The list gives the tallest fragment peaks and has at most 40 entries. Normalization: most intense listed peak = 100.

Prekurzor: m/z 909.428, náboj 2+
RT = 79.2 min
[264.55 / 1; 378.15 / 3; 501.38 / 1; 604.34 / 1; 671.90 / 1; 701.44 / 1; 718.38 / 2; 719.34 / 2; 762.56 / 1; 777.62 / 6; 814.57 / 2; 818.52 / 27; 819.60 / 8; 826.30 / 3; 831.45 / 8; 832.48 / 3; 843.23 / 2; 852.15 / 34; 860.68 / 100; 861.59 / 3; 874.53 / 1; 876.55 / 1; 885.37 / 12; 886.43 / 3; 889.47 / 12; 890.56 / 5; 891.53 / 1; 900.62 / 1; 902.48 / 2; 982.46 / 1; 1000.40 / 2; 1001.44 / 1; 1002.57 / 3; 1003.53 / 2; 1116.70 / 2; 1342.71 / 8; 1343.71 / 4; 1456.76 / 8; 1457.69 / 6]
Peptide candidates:
1) S[Phospho]PPNPENIAPGYSGPLK (almost certain, 99%)
Modifications: phosphorylation on S1
Matched intensity: 75%
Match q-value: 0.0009
Protein: Myozenin-2 (Myoz2, Q9JJW5)
Residues: 116-132
Taxon: Mus musculus
Measured neutral mass: 1816.841 Da
Stretches of unproven order: S1-P2, P5-E6, P10-Y12, S13-K17
Assignments: 378.15 -> b4-H3PO4; 501.38 -> y5; 604.34 -> b6-H3PO4; 718.38 -> b7-H3PO4; 777.62 -> y15^2; 818.52 -> y8; 819.60 -> y8+i; 831.45 -> b8-H3PO4; 832.48 -> b8-H3PO4+i; 860.68 -> parent-H3PO4^2; 889.47 -> y9; 890.56 -> y9+i; 902.48 -> b9-H3PO4; 1000.40 -> b9; 1001.44 -> b9+i; 1002.57 -> y10; 1003.53 -> y10+i; 1116.70 -> y11; 1342.71 -> y13; 1343.71 -> y13+i; 1456.76 -> y14; 1457.69 -> y14+i

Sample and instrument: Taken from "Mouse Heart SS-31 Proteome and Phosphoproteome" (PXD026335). Origin (species): Mus musculus. Sample details: material: heart; extract: phosphopeptide enrichment (Fe-IMAC); method: LTQ Orbitrap Velos, CID ion trap MS/MS. The proteins were cleaved with trypsin. MS2 fragmentation method: CID. Low-resolution MS/MS; allow 0.5 m/z on fragment masses.